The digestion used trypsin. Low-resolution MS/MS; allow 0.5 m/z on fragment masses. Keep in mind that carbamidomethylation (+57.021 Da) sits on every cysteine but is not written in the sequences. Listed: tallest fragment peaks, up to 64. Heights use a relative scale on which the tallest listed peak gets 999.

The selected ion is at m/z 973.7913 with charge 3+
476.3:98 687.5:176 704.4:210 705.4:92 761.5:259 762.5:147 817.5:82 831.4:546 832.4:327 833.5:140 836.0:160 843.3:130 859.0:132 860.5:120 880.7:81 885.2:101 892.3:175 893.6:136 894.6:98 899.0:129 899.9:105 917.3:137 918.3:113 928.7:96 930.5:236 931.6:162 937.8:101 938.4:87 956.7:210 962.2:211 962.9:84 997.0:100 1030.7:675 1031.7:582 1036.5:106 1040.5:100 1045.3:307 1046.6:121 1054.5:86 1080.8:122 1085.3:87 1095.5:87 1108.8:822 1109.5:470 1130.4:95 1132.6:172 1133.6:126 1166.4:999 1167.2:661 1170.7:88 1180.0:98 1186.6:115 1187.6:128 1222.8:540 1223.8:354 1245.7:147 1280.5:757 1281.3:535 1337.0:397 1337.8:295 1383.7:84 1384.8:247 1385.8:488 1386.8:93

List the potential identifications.
CSLDLDGVVEDDEVKLSDVPANSEWK
Match probability: 99%

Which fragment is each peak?
831.4 = y7+, 930.5 = y8+, 1132.6 = y10+, 1245.7 = y11+, 859.0 = y15++, 1030.7 = y18++, 1108.8 = y20++, 1166.4 = y21++, 1222.8 = y22++, 1280.5 = y23++, 1337.0 = y24++, 476.3 = b4+, 704.4 = b6+, 860.5 = b8+, 1045.3 = b19++, 687.5 = y12++ or y18+++, 705.4 = b6+ iso1, 832.4 = y7+ iso1, 931.6 = y8+ iso1, 1133.6 = y10+ iso1

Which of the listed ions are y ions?
y7, y8, y10, y11, y15, y18, y20, y21, y22, y23 and y24.